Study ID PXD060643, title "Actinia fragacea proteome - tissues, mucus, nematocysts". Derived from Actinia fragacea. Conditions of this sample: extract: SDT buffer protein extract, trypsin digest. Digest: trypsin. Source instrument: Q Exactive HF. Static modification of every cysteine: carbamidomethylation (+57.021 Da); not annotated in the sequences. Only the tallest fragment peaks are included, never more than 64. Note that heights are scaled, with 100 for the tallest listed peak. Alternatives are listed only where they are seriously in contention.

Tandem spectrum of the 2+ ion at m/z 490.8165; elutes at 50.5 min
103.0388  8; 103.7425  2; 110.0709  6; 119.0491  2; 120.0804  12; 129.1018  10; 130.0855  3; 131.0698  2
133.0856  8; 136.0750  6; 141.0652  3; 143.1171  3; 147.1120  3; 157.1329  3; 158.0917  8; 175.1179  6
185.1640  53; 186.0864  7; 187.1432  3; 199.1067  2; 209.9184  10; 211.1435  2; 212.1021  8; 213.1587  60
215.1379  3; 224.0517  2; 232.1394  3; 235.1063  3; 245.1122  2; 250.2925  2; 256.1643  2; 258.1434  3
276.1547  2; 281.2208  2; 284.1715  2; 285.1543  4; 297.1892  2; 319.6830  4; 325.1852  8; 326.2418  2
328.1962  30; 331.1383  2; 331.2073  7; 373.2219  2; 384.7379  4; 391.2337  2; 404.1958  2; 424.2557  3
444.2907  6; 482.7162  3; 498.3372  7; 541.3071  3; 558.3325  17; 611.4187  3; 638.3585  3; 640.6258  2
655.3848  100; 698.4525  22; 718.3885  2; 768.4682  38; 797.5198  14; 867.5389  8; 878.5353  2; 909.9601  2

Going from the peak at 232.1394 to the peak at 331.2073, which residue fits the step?
With a residue mass of 99.0684, valine (V) matches the gap of 99.0679.

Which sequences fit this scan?
IVLPNIVGR
Reliability: almost certain

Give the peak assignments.
y1-NH3 158.0917
y1 175.1179
a2 185.1640
LP internal 211.1435
PN internal 212.1021
b2 213.1587
y2 232.1394
y6-NH3++ 319.6830
LPN internal 325.1852
b3 326.2418
y6++ 328.1962
y3 331.2073
y7++ 384.7379
VLPN internal 424.2557
y4 444.2907
y5-NH3 541.3071
y5 558.3325
y6-NH3 638.3585
y6 655.3848
y7 768.4682
y8 867.5389

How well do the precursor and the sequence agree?
The calculated value is m/z 490.8162, and the resulting error is +0.6 ppm.